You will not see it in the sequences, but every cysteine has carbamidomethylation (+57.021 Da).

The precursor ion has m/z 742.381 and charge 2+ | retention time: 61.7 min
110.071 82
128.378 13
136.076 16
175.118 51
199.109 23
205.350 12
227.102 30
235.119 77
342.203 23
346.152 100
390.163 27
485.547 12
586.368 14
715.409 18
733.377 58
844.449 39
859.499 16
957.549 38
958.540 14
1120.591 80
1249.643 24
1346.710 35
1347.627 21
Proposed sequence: HPEYIEENILAR
Match probability: 99%
Modifications: none | Backbone bonds with an ion: 8 of 11 | Protein's organism: Streptococcus pneumoniae | Observed mass: 1482.747 Da | Order taken from the database: N8-A11
Labelled peaks: 110.071 is immonium H; 136.076 is immonium Y; 175.118 is y1; 199.109 is int. PE-CO; 227.102 is int. PE; 235.119 is b2; 346.152 is b3-H2O; 390.163 is int. PEY; 586.368 is y5; 715.409 is y6; 733.377 is p-H2O²⁺; 844.449 is y7; 957.549 is y8; 1120.591 is y9; 1249.643 is y10; 1346.710 is y11

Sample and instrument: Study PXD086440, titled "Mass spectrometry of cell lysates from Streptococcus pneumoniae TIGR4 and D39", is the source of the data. Organisms in this study: Streptococcus pneumoniae TIGR4 and Streptococcus pneumoniae D39. Experimental condition: strain: D39; genotype: wild type; material: cell lysate; extract: size-exclusion fractions 4-5, >10 kDa, SDS-PAGE band. Proteins were digested with trypsin. MS used: Q Exactive HF.